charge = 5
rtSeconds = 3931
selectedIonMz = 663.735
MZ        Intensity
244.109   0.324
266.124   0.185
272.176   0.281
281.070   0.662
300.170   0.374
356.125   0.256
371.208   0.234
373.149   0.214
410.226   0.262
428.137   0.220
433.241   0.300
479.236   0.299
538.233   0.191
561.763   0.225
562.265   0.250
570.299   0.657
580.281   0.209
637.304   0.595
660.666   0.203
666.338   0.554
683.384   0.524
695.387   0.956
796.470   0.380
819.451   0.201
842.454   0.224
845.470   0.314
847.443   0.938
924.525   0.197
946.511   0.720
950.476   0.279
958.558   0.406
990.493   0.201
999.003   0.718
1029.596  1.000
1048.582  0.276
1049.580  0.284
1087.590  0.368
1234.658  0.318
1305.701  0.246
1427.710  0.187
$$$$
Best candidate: VNHQTGPIVWGEPGTNGQHAFYQLIHQGTK, very strong, 99%
Monoisotopic mass: 3313.6381 Da
Precursor neutral mass: 3313.639 Da
Order not fixed by the main ion series: V1-Q4, P7-I8, W10-E12, G14-H19, Q27-K30
Ion assignments: 847.443: b8; 946.511: b9; 999.003: y18++; 570.299: y5; 637.304: b6; 666.338: y18+++; 683.384: y6; 796.470: y7; 1087.590: y9; 244.109: int(WG); 1234.658: y10; 433.241: y4; 479.236: b4; 950.476: y17++; 1305.701: y11; 373.149: int(WGE); 580.281: b5; 990.493: y18-NH3++; 819.451: a8; 924.525: y8; 266.124: int(HQ)

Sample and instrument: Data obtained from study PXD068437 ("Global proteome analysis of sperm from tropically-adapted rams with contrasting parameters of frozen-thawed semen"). Biological source: Ovis aries. Sample conditions: strain: hair sheep. The proteins were cleaved with trypsin. Measurements were performed with Q Exactive Plus as the instrument.